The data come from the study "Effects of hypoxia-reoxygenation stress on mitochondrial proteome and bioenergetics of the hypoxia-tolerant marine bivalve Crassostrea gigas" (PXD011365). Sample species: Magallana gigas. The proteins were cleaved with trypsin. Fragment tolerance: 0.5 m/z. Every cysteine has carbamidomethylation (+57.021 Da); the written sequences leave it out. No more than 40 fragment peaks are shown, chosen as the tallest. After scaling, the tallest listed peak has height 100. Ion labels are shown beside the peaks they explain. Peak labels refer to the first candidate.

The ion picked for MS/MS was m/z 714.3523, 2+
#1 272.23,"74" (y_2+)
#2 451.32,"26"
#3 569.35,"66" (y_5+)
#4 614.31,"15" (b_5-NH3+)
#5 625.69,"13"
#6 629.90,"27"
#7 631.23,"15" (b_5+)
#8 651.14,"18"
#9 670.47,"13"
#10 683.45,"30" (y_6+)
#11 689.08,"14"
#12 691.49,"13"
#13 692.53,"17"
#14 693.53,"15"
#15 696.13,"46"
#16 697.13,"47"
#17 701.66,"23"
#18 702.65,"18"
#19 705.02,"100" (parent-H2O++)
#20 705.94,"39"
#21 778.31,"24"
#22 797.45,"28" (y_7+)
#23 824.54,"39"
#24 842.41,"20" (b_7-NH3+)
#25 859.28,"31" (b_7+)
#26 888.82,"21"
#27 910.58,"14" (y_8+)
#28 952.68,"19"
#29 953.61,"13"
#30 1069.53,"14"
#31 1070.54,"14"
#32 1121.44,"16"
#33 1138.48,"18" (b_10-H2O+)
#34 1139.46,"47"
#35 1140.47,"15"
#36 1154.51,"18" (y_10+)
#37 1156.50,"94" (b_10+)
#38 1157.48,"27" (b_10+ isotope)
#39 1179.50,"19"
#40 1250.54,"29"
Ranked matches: {"ICDELNNPTVPR": "99%"}
Modifications: only the fixed ones | Chemical formula: C59H98N18O21S | Theoretical neutral mass: 1426.6875 Da | Precursor mass error: +1.8 ppm | Backbone bonds with an ion: 6 of 11 | Order taken from the database: I1-C2, D3-E4, P8-V10, P11-R12